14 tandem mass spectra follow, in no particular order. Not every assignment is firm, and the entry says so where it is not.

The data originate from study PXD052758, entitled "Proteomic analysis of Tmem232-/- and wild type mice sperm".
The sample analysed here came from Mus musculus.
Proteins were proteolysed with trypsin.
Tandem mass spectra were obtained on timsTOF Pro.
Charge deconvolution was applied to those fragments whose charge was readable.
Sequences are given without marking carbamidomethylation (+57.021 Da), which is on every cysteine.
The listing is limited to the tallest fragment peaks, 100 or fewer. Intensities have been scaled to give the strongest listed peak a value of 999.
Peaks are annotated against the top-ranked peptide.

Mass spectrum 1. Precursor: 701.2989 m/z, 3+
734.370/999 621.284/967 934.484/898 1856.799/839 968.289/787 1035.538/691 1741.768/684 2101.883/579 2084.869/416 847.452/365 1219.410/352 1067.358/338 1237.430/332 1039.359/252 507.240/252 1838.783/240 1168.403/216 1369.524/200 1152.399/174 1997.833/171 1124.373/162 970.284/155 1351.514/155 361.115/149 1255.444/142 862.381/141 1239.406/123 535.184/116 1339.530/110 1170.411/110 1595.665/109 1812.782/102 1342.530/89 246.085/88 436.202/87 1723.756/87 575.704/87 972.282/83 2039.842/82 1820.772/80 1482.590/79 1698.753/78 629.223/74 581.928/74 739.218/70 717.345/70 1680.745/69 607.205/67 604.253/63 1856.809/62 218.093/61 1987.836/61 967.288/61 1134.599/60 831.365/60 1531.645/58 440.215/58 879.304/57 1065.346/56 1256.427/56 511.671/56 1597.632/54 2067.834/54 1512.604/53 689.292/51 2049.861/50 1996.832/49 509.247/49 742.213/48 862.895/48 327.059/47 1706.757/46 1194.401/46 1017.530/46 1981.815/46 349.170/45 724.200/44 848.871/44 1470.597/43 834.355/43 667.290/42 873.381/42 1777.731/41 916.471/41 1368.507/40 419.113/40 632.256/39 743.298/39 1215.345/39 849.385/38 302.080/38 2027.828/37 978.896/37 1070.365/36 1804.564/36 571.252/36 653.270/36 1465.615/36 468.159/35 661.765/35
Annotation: 734.370 y7 | 621.284 y6 | 934.484 y9 | 1035.538 y10 | 847.452 y8 | 1067.358 b9 | 1237.430 b11-H2O | 507.240 y5 | 1838.783 y17-H2O | 1168.403 b10 | 1351.514 b12-NH3 | 1255.444 b11 | 1595.665 b14 | 436.202 y4 | 717.345 y7-NH3 | 604.253 y6-NH3 | 1856.809 y17 | 218.093 a2 | 1987.836 y18 | 1134.599 y11 | 1017.530 y10-H2O | 349.170 y3 | 916.471 y9-H2O
Putative peptide: NMDP(ox)LNDNVTSLLNASSDK, carrying a calcium ion in place of two protons (+37.947 Da) at an undetermined site
P(correct): 65%
Could also be: NM(ox)DPLNDNVTSLLNASSDK, carrying a calcium ion in place of two protons (+37.947 Da) at an undetermined site (prob. 20%)
The fragments leave the site open.
Protein's organism: Mus musculus

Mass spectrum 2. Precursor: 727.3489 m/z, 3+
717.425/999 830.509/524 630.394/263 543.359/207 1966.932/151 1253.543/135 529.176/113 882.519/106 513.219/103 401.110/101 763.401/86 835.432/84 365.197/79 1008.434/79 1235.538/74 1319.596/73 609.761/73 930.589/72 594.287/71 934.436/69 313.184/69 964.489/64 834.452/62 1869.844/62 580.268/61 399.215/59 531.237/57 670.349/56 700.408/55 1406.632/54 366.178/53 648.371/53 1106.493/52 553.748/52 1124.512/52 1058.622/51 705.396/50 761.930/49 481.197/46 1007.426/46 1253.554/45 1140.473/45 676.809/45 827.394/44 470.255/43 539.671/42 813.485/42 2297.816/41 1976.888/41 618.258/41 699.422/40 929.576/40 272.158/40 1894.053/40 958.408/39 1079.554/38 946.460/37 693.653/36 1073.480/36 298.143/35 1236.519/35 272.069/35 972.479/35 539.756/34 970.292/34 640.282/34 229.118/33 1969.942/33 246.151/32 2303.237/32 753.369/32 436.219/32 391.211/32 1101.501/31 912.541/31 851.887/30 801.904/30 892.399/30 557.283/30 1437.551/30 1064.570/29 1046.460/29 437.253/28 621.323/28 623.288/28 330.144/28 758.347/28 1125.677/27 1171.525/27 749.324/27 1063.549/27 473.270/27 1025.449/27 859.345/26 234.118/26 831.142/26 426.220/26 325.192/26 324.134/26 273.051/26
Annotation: none made
Putative peptide: unknown

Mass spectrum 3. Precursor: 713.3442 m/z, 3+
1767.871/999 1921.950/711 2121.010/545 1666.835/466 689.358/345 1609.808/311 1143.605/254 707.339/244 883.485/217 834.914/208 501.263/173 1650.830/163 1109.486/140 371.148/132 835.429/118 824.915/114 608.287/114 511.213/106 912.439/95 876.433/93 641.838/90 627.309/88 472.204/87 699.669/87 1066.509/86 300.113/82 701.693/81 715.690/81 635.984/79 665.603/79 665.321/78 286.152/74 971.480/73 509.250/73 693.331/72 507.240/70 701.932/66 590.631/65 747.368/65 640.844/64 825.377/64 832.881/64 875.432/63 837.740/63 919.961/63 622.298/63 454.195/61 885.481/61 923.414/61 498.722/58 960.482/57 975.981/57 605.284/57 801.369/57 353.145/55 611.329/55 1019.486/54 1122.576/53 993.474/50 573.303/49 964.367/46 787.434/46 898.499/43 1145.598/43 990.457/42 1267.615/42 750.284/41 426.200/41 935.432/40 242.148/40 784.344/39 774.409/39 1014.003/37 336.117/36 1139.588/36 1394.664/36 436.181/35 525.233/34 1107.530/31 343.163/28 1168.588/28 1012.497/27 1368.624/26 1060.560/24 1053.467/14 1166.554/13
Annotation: 1767.871 y16 | 1921.950 y18-H2O | 1666.835 y15 | 689.358 y12 2+ | 1609.808 y14 | 1143.605 y10 | 707.339 prec-H2O 3+ | 883.485 y8 | 501.263 y4 | 824.915 y15-H2O 2+ | 511.213 b6-H2O | 472.204 b5 | 300.113 b3 | 640.844 y11 2+ | 875.432 y16-H2O 2+ | 919.961 y17 2+ | 454.195 b5-H2O | 923.414 b18-H2O 2+ | 353.145 b4-H2O | 1014.003 y19 2+
Putative peptide: E(-h2o)STATGTMPHPYPALTPEQK
P(correct): 45%
Could also be: EST(-h2o)ATGTMPHPYPALTPEQK (prob. 25%); ES(-h2o)TATGTMPHPYPALTPEQK (prob. 15%); ESTAT(-h2o)GTMPHPYPALTPEQK (prob. 5%)
The fragments leave the site open.
Protein's organism: Mus musculus

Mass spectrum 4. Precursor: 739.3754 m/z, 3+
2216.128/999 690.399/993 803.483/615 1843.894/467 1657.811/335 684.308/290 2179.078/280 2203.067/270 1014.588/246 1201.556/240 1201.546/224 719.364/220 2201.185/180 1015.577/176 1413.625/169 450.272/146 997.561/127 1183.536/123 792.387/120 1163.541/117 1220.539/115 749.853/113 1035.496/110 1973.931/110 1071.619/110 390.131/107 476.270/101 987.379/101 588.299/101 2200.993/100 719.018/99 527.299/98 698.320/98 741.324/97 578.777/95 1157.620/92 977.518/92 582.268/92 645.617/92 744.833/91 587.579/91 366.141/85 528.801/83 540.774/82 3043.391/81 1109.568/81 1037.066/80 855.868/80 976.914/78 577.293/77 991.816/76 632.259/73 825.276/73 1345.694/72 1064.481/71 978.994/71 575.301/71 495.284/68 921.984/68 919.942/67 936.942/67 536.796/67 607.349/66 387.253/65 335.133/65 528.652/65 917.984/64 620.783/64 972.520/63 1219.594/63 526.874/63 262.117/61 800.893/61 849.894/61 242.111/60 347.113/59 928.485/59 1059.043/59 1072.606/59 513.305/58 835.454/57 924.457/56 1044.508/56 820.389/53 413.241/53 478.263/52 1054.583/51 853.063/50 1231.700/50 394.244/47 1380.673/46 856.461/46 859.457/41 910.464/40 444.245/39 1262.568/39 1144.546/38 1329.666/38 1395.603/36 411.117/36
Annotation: none made
Putative peptide: no peptide assigned

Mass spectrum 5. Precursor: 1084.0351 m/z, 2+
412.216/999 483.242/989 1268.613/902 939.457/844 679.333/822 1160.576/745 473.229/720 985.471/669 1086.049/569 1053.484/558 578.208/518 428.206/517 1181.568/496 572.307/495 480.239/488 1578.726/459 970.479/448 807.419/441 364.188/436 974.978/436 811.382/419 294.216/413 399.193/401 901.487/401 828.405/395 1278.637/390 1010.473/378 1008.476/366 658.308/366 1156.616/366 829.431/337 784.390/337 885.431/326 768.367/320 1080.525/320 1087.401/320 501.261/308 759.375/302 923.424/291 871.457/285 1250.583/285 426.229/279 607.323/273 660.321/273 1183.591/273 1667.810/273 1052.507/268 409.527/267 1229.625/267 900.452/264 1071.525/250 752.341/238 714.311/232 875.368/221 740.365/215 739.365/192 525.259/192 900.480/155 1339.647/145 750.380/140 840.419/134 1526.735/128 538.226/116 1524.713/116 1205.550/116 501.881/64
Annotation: 412.216 b4-H2O | 1268.613 y13 | 679.333 y6 | 1181.568 y12 | 572.307 b6 | 480.239 y4 | 1578.726 y17-NH3 | 974.978 y21-H2O 2+ | 811.382 b9-NH3 | 828.405 b9 | 1080.525 y11 | 501.261 b5 | 1250.583 y13-H2O | 1229.625 b14 | 740.365 b8-NH3 | 739.365 b8-H2O | 1339.647 y14 | 750.380 y7 | 1524.713 y16
Putative peptide: TVQTAAANAASTAATSAAQN(deam)AFK
P(correct): 50%
Could also be: another sequence or form (prob. 50%)

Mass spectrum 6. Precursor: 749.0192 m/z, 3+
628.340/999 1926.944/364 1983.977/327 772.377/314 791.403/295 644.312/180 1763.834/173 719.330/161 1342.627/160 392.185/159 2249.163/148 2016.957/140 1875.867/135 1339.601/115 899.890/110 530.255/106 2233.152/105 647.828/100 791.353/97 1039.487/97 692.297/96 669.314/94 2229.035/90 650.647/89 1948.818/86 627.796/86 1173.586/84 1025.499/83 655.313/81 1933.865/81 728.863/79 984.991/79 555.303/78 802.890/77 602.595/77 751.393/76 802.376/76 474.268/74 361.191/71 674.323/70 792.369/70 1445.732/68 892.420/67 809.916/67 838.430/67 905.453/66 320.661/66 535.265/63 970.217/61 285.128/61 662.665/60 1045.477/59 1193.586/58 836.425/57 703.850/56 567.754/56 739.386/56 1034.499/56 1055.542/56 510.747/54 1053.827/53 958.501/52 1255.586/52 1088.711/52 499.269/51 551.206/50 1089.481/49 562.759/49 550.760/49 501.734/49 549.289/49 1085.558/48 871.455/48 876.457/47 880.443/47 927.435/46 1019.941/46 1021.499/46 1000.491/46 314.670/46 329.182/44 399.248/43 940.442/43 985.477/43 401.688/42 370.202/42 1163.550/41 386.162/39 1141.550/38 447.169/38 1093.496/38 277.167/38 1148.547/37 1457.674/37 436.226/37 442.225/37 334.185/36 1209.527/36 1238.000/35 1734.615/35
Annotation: 628.340 y6 | 791.403 y7 | 719.330 y14-NH3 2+ | 392.185 b3 | 2016.957 y19 | 791.353 b7 | 1039.487 y9 | 692.297 b6 | 627.796 y12 2+ | 474.268 y4 | 927.435 y18 2+ | 314.670 y6 2+
Putative peptide: DLYANN(deam)VLSGGTTM(ox)YPGIADR
P(correct): 45%
Could also be: DLYAN(deam)NVLSGGTTM(ox)YPGIADR (prob. 40%)
The fragments leave the site open.

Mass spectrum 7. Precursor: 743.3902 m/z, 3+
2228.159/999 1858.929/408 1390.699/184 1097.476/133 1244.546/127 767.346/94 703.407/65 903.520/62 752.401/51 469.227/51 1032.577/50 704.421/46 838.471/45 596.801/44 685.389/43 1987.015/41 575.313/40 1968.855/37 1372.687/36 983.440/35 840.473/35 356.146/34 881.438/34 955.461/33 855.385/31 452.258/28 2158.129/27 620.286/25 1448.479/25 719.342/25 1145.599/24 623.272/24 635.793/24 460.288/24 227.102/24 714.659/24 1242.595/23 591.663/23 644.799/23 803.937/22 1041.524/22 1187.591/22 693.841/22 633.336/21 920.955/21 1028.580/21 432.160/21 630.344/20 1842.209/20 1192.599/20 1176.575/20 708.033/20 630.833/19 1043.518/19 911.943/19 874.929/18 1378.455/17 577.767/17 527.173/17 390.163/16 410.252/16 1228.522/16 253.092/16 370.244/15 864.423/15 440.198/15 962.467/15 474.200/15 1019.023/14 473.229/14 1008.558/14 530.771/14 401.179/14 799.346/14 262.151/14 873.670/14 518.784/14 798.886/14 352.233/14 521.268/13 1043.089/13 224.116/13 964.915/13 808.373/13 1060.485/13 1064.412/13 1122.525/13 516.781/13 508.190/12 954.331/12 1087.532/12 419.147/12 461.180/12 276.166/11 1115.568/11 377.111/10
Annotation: 2228.159 prec | 1858.929 y16 | 1390.699 y12 | 703.407 y6 | 903.520 y8 | 752.401 y13 2+ | 469.227 internal-PEEL | 1032.577 y9 | 838.471 b8 | 596.801 y10 2+ | 685.389 y6-H2O | 1987.015 y17 | 575.313 y5 | 1372.687 y12-H2O | 356.146 internal-PEE | 881.438 y15 2+ | 452.258 y8 2+ | 460.288 y4 | 920.955 y16-H2O 2+ | 1192.599 y10 | 370.244 b4 | 1019.023 b19-NH3 2+ | 518.784 b10 2+ | 352.233 b4-H2O | 516.781 y9 2+ | 377.111 internal-CES
Putative peptide: AGLKPEELPTCESLKDTIAR
P(correct): 99%
Could also be: none found
Theoretical neutral mass: 2227.1518 Da | Protein's organism: Mus musculus

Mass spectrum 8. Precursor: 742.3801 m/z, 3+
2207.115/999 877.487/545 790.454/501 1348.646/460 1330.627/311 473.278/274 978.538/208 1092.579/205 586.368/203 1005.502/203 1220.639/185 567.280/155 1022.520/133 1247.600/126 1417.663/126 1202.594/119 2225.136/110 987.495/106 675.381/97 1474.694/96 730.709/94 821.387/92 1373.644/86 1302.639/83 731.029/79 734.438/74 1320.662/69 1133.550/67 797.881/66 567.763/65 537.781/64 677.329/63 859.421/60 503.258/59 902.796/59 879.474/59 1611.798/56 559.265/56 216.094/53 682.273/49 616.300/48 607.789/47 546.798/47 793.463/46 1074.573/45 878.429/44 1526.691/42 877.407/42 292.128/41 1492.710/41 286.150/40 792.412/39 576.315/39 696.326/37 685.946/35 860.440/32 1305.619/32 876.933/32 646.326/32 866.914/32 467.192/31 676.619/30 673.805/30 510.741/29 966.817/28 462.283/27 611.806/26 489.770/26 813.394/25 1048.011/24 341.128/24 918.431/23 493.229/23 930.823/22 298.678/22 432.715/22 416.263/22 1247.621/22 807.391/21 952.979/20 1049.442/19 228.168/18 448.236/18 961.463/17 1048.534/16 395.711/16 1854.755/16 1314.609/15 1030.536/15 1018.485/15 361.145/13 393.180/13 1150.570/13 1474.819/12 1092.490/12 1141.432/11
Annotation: none made
Putative peptide: no confident match

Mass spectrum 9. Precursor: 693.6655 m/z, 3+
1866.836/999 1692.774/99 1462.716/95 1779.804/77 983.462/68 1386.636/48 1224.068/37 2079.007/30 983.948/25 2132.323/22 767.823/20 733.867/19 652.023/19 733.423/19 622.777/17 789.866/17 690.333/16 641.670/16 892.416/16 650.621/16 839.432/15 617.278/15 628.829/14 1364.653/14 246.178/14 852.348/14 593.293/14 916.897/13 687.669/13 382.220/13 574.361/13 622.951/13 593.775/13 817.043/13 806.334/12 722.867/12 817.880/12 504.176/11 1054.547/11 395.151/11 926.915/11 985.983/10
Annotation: 1866.836 y17 | 1692.774 y15 | 1462.716 y13 | 1779.804 y16 | 983.462 y18 2+ | 892.416 b9-H2O | 617.278 b6 | 246.178 y2 | 852.348 b16-NH3 2+ | 687.669 prec-H2O 3+ | 574.361 y5 | 622.951 y17 3+ | 1054.547 y9
Putative peptide: IVSSN(deam)DVGHDEYSTQSLVK
P(correct): 80%
Could also be: another sequence or form (prob. 20%)

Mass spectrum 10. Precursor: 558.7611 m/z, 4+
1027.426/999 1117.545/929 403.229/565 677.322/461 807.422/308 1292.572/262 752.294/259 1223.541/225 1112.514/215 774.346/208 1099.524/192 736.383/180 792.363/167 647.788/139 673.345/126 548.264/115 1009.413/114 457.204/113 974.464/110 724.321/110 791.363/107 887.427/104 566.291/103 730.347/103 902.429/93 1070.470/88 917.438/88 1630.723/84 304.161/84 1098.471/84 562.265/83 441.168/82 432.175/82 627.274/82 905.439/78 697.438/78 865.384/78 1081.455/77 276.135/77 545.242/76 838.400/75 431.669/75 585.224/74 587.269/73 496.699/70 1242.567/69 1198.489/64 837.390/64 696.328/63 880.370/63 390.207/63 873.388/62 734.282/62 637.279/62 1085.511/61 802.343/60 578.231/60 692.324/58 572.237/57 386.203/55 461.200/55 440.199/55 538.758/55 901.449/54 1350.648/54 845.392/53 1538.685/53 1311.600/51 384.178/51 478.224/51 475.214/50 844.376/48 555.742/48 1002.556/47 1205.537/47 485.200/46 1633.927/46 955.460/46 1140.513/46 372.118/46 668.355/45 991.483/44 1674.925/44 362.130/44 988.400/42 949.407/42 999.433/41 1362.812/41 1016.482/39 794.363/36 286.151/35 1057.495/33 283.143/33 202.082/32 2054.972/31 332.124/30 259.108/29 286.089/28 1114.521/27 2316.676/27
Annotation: 1027.426 b9 | 403.229 y3 | 677.322 y5-NH3 | 1223.541 b11-H2O | 1112.514 a10 | 774.346 y6-NH3 | 1009.413 b9-H2O | 974.464 y8-NH3 | 724.321 b6 | 791.363 y6 | 887.427 y7-NH3 | 566.291 y4 | 304.161 y2 | 276.135 b2 | 587.269 b5 | 386.203 y3-NH3 | 1538.685 b14 | 1140.513 b10 | 991.483 y8 | 999.433 a9 | 286.151 y2-H2O | 259.108 b2-NH3
Putative peptide: FQSSHHSTDITSLD(-h2o)QYVER
P(correct): 55%
Could also be: FQSSHHSTDITS(-h2o)LDQYVER (prob. 20%); FQSSHHSTDIT(-h2o)SLDQYVER (prob. 10%)
The fragments leave the site open.
Protein's organism: Mus musculus

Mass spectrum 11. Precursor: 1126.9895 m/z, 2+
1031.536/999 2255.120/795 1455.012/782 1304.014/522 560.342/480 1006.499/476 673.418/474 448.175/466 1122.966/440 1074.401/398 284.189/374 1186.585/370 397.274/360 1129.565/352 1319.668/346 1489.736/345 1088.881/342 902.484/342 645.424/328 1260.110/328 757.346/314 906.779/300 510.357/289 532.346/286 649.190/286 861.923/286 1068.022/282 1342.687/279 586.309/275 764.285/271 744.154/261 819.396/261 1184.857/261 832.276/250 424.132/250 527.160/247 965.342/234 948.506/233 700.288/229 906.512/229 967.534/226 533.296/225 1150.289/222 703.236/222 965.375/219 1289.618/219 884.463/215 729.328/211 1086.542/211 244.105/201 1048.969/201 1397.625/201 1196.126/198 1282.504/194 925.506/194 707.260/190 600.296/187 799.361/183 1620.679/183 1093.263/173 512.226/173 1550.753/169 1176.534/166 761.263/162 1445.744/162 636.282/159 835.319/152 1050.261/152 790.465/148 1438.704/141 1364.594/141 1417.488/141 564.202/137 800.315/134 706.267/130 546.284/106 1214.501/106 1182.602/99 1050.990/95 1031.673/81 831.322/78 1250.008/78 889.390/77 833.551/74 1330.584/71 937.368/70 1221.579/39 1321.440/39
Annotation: 1031.536 b9 | 560.342 b5 | 673.418 b6 | 448.175 y4 | 397.274 b4 | 902.484 b8 | 532.346 a5 | 1289.618 b11 | 244.105 y2-H2O | 835.319 y7 | 706.267 y6
Putative peptide: VALLYLDNEEEEEEEGEGW
P(correct): 99%
Could also be: none found
Theoretical neutral mass: 2251.9645 Da | Protein's organism: Mus musculus

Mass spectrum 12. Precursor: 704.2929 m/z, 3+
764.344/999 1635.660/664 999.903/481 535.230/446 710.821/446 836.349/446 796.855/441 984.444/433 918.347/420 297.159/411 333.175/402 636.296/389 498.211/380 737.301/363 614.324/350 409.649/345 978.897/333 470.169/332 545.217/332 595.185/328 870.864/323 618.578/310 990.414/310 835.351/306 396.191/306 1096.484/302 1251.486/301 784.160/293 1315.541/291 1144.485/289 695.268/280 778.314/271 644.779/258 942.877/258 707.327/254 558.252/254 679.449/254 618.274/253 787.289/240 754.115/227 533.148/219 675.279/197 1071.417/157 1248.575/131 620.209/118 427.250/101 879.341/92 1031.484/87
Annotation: 764.344 y8 | 535.230 y5 | 297.159 internal-APQ | 333.175 y3 | 978.897 y19 2+ | 870.864 y17 2+ | 835.351 y16 2+ | 1315.541 y13 | 778.314 y15-NH3 2+ | 707.327 y7 | 618.274 y6-H2O | 1071.417 b11-H2O
Putative peptide: GPSEAPQEAEAEEGATSDGEK + a sodium ion in place of a proton (+21.982 Da) (site open)
P(correct): 40%
Could also be: another sequence or form (prob. 60%)

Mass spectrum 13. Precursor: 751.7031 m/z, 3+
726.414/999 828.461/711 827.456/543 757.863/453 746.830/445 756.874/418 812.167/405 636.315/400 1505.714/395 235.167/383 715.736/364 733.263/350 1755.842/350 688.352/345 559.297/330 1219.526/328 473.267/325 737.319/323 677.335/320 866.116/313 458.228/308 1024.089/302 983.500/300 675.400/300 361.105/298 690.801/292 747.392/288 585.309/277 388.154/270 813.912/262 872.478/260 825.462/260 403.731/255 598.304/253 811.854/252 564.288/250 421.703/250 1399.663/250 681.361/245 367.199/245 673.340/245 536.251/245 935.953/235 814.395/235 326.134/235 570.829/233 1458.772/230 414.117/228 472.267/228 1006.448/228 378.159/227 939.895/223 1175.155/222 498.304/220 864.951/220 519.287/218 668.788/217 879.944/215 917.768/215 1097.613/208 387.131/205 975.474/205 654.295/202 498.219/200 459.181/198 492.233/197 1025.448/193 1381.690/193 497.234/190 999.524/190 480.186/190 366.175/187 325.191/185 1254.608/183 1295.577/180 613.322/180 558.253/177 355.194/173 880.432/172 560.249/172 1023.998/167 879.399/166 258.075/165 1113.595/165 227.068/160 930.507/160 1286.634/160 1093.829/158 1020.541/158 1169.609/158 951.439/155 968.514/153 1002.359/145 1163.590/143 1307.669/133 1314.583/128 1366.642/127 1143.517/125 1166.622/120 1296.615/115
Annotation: 726.414 y6 | 827.456 y7 | 756.874 y14 2+ | 983.500 y18-H2O 2+ | 585.309 y11 2+ | 1399.663 y13 | 935.953 y17 2+ | 498.304 y4 | 519.287 y9-H2O 2+ | 497.234 b5 | 355.194 y6-NH3 2+ | 1169.609 y11
Putative peptide: DGPLNMILDDGGDLTN(deam)LIHTK
P(correct): 80%
Could also be: another sequence or form (prob. 20%)

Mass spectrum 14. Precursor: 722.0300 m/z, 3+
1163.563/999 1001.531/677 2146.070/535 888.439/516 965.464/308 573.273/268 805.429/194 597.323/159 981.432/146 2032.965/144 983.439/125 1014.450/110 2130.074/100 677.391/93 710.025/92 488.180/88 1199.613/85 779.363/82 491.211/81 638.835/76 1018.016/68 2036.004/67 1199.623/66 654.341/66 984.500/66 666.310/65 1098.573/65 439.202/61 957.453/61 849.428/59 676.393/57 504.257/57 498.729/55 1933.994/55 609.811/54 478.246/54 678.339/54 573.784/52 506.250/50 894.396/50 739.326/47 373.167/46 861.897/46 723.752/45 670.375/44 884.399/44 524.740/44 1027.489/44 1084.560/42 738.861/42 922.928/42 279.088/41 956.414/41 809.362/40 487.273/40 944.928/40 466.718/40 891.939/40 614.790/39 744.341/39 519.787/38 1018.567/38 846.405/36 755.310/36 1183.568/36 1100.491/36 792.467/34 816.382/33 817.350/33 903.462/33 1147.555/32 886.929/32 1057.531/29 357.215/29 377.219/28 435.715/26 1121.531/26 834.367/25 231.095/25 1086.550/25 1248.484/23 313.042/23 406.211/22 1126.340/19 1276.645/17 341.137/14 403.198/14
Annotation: 1163.563 y10 | 1001.531 b9 | 888.439 b8 | 965.464 y8 | 573.273 y10-H2O 2+ | 805.429 y7 | 2032.965 b18 | 488.180 internal-PTCE | 779.363 b14-H2O 2+ | 638.835 y11 2+ | 1199.623 b11 | 984.500 b9-NH3 | 1098.573 b10 | 957.453 b17-H2O 2+ | 676.393 y6 | 816.382 y14 2+ | 357.215 internal-LKD | 435.715 b8-H2O 2+ | 1276.645 y11
Putative peptide: YAGLKPEELPTCESLKDTI
P(correct): 90%
Could also be: none found
Theoretical neutral mass: 2163.0769 Da | Protein's organism: Mus musculus